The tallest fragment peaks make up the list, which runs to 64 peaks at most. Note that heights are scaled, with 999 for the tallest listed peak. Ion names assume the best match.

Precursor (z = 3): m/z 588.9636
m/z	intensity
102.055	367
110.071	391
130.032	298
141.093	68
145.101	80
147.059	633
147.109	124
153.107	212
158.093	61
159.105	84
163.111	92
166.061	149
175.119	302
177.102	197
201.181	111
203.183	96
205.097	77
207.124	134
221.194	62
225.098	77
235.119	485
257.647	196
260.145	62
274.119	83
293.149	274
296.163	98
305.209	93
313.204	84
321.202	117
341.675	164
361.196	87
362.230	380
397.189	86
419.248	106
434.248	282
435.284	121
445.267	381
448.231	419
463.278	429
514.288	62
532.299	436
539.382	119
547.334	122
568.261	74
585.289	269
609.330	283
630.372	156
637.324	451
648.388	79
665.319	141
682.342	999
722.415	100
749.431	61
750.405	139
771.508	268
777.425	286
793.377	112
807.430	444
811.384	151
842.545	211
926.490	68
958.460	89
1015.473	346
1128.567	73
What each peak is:
102.055 imm. E
110.071 imm. H
158.093 y(1)-17
175.119 y(1)
177.102 internal GF-28
205.097 internal GF
207.124 internal PH-28
225.098 internal HS
235.119 internal PH
274.119 internal SW
293.149 y(4)^2
341.675 y(5)^2
361.196 y(2)
362.230 b(1)
397.189 y(6)-18^2
435.284 a(2)
445.267 b(2)-18
448.231 y(3)
463.278 b(2)
568.261 y(4)-17
585.289 y(4)
609.330 a(3)
637.324 b(3)
665.319 y(5)-17
682.342 y(5)
722.415 a(4)
750.405 b(4)
793.377 y(6)-18
807.430 b(5)
811.384 y(6)
958.460 y(7)
1015.473 y(8)
1128.567 y(9)
Best candidate: [+304.2054]-GTC[+71.0371]LGFEPHSWR [strong]
Molecular formula: C72[13C]7H117N22[15N]O21S | Calculated mass: 1763.8720 Da | Precursor mass error: -1.7 ppm | Share of listed intensity explained: 62% | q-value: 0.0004

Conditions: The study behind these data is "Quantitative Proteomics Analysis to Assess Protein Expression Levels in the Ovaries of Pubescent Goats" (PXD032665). Origin (species): Capra hircus. Experimental condition: strain: Anhui white goat; material: ovary; itraq mix: prepubertal and pubertal ovaries. For digestion, trypsin was used. The instrument used was Q Exactive HF.